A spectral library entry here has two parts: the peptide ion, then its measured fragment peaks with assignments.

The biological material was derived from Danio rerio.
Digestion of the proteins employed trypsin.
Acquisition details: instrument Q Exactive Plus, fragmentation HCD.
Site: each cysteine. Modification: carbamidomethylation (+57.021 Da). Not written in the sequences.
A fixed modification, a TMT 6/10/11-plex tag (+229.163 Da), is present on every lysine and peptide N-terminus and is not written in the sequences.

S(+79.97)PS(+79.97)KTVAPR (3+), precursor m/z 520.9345
104.053; 48
110.071; 62
112.087; 64 [Imm-R-NH3]
115.087; 31
120.081; 44
149.045; 81
158.092; 34 [y(1)-NH3]
167.055; 155
175.119; 220 [y(1)]
176.159; 57
193.082; 50
223.063; 67
230.170; 142 [intact tag]
248.180; 62
252.076; 34
255.087; 32
255.145; 46 [y(2)-NH3]
272.171; 202 [y(2)]
281.050; 41
288.202; 38
299.061; 331
299.191; 74
301.058; 157
343.209; 45 [y(3)]
344.976; 47
345.976; 62
346.974; 34
359.028; 41
360.028; 42
361.025; 37
376.275; 69
397.167; 68 [b(1)]
401.233; 37
416.036; 49
417.034; 65
449.614; 50
450.795; 121 [y(6)++]
455.282; 32
455.617; 267
456.799; 80
461.621; 465
462.800; 53
463.291; 173
465.918; 41
466.253; 306
467.625; 41
471.304; 41
471.805; 999
472.259; 61
480.812; 46
481.259; 53
482.268; 100
487.584; 167
487.943; 187
488.277; 455 [precursor-H3PO4+++]
494.281; 105
533.831; 178 [y(8)-H3PO4++]
562.793; 55
563.293; 104
595.292; 85
595.347; 60
604.359; 57
698.402; 43
716.413; 95
Posterior probability: 0.90
Competing matches: S(+79.97)PSKT(+79.97)VAPR, probability 0.05

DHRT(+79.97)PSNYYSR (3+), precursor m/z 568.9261
110.072; 139 [Imm-H]
112.087; 113 [Imm-R-NH3]
115.087; 47
136.076; 101 [Imm-Y]
139.087; 52
158.092; 61 [y(1)-NH3]
167.082; 42
173.150; 119
175.119; 256 [y(1)]
175.156; 65
208.108; 44
214.097; 167
230.170; 183 [intact tag]
236.103; 128
248.181; 87
252.077; 168
272.172; 248
273.212; 48
308.666; 104
319.682; 51 [b(3)++]
322.202; 104
334.079; 57
345.197; 430 [b(1)]
354.184; 41
354.202; 292
354.682; 57
356.208; 58
356.713; 76
361.200; 500 [b(4)-H3PO4++]
376.275; 144
377.204; 78
388.711; 110
396.693; 46
397.193; 57
439.750; 131
463.307; 156
471.748; 120
479.595; 66
482.254; 43 [b(2)]
488.737; 40
489.782; 999
498.783; 63
518.519; 161
518.769; 115
519.824; 69
520.734; 75
521.235; 88
526.354; 66
530.265; 62
530.597; 68
536.269; 660 [precursor-H3PO4+++]
537.619; 89
538.770; 256
542.272; 253
543.623; 71
561.354; 49
562.924; 44 [precursor-H2O+++]
578.311; 43
631.805; 240 [y(10)-H3PO4++]
640.813; 87
643.397; 105
707.394; 234
725.838; 51
886.404; 328 [y(7)]
Posterior probability: 0.98

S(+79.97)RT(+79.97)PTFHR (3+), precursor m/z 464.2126
110.071; 224 [Imm-H]
112.087; 90 [Imm-R-NH3]
115.087; 30
116.070; 36
120.081; 51 [Imm-F]
158.092; 40 [y(1)-NH3]
175.119; 369 [y(1)]
176.159; 78
195.076; 25
216.689; 34
228.149; 83 [b(2)-H3PO4++]
230.170; 84 [intact tag]
235.152; 28
237.154; 56
248.180; 84
252.145; 26
255.670; 72
264.676; 145
269.167; 48
269.668; 999
277.138; 28 [b(2)++]
278.673; 106
295.150; 24 [y(2)-NH3]
304.658; 114
312.176; 48 [y(2)]
313.664; 25
318.154; 33
318.656; 396 [b(3)-H3PO4++]
327.663; 66
329.176; 36 [y(5)++]
359.027; 40
361.024; 117
378.883; 65
384.218; 37
384.550; 44
387.213; 40
387.547; 49
390.221; 27
392.889; 95
393.220; 108
398.893; 781
404.897; 593
405.539; 24
410.900; 93
425.549; 114
431.086; 55
431.552; 298 [precursor-H3PO4+++]
437.556; 91
440.019; 28
442.251; 31
459.245; 60 [y(3)]
496.783; 59
505.789; 28
510.259; 57
510.784; 35
519.269; 27
519.783; 43
528.302; 22
538.328; 55
560.291; 49 [y(4)]
639.332; 44 [y(5)-H2O]
640.322; 35 [y(5)-NH3]
657.344; 463 [y(5)]
743.347; 23
Posterior probability: 0.99